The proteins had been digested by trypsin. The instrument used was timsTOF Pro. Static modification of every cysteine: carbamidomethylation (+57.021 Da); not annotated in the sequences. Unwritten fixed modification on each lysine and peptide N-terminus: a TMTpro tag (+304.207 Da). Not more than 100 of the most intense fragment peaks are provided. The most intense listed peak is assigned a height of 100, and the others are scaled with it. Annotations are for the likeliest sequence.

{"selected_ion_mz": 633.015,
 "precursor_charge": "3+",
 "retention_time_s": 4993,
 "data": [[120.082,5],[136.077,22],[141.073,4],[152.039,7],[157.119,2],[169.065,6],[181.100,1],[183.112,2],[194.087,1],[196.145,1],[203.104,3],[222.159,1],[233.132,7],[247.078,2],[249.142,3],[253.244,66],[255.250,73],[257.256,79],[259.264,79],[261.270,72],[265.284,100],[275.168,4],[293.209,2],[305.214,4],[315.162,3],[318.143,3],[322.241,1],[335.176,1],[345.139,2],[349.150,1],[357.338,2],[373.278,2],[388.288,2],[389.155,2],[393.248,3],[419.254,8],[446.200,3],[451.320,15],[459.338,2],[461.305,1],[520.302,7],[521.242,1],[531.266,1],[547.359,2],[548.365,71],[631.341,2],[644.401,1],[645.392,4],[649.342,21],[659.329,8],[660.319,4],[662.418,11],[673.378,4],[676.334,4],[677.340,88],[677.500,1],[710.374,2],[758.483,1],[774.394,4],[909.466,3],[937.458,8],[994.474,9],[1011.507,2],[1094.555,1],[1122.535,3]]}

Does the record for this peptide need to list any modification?
Nope.

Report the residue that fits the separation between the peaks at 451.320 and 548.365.
The peaks are 97.045 apart, matching proline (P) with residue mass 97.053.

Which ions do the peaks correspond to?
451.320 y1 | 548.365 y2 | 662.418 y3 | 419.254 b1 | 677.340 b3 | 774.394 b4 | 937.458 b5 | 994.474 b6 | 1122.535 b7 | 644.401 y3-H2O | 645.392 y3-NH3 | 758.483 y4-NH3 | 531.266 b2-NH3 | 659.329 b3-H2O | 660.319 b3-NH3 | 520.302 a2 | 649.342 a3 | 909.466 a5 | 318.143 int PYG | 349.150 int YGQ | 446.200 int PYGQ | 136.077 Y immonium | 305.214 intact tag

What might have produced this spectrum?
NEEPYGQLNPK
Confidence: 0.99

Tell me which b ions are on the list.
b1, b3, b4, b5, b6 and b7.